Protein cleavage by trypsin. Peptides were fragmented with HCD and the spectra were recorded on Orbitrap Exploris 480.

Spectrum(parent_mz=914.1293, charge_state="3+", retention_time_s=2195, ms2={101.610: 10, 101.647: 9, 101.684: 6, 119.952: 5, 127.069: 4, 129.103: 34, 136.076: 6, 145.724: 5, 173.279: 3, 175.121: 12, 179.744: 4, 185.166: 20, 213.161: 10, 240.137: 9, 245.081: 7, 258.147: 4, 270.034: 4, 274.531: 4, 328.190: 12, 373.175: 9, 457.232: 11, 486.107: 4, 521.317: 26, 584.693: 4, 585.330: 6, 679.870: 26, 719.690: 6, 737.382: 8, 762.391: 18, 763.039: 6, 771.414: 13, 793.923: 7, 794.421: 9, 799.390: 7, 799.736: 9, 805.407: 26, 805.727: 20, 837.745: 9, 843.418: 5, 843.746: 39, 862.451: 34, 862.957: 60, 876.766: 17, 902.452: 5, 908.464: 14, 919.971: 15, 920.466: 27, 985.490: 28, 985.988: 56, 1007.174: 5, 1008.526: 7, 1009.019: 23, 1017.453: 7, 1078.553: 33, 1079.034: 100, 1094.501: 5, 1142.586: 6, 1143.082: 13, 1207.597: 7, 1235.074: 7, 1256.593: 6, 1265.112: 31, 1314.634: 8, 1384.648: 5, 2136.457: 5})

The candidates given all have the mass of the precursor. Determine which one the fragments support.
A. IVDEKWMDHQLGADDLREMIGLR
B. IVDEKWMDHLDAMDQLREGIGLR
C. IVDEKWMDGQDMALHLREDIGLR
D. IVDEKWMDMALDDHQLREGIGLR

(B)

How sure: 0.99
Fragment ions: 175.12 is y1, 185.17 is a2, 213.16 is b2, 328.19 is b3, 373.18 is int. DEK, 457.23 is b4, 521.32 is y9²⁺, 585.33 is b5, 679.87 is y12²⁺, 737.38 is y13²⁺, 771.41 is b6, 793.92 is y14²⁺, 794.42 is y14²⁺+i, 843.42 is y21³⁺, 862.45 is y15²⁺, 862.96 is y15²⁺+i, 902.45 is b7, 908.46 is prec-NH3³⁺, 919.97 is y16²⁺, 920.47 is y16²⁺+i, 985.49 is y17²⁺, 985.99 is y17²⁺+i, 1142.59 is y19²⁺, 1143.08 is y19²⁺+i